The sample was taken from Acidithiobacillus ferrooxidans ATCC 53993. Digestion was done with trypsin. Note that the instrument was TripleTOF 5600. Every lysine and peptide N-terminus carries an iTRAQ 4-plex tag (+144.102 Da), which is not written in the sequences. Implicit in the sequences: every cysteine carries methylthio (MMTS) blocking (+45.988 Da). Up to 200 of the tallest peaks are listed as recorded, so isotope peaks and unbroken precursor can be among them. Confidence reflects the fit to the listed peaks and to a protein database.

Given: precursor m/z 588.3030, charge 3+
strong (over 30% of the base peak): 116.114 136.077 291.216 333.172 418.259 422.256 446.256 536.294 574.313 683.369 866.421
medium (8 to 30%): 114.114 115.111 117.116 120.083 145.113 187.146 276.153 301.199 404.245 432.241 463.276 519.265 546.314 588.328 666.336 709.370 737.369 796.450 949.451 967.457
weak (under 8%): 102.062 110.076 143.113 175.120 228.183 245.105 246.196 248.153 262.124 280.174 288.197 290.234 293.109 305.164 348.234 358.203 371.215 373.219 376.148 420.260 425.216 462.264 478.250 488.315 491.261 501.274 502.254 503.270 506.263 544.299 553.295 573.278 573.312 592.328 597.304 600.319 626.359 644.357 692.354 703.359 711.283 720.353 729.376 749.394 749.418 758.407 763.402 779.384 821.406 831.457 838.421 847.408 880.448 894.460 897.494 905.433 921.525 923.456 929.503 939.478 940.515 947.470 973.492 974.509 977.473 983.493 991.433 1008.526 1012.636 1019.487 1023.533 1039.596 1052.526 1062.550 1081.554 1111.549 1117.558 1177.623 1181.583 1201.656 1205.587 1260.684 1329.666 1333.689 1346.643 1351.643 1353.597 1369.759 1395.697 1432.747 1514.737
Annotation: tag reporter 114.114, tag reporter 115.111, tag reporter 116.114, tag reporter 117.116, imm. F 120.083, imm. Y 136.077, a1 248.153, b1 276.153, y1 291.216, b2 333.172, y2-H2O 404.245, a3 418.259, y2 422.256, b3 446.256, y3-NH3 519.265, y3 536.294, b4 574.313, y4-NH3 666.336, y4 683.369, b5-NH3 720.353, b5 737.369, y5 796.450, a6 838.421, b6 866.421, y6 897.494, a7 939.478, b7-H2O 949.451, b7 967.457, y7-H2O 1008.526, b8-H2O 1062.550
Putative peptide: MGIQYETLFNMK 99%
Theoretical neutral mass: 1761.9037 Da
Bond coverage: 11 of 11
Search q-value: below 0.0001
Source protein: NAD(P)/FAD-dependent oxidoreductase (DN052_09350, A0A2W1K2S0)
Position in protein: 210-221
Protein's organism: Acidithiobacillus ferrooxidans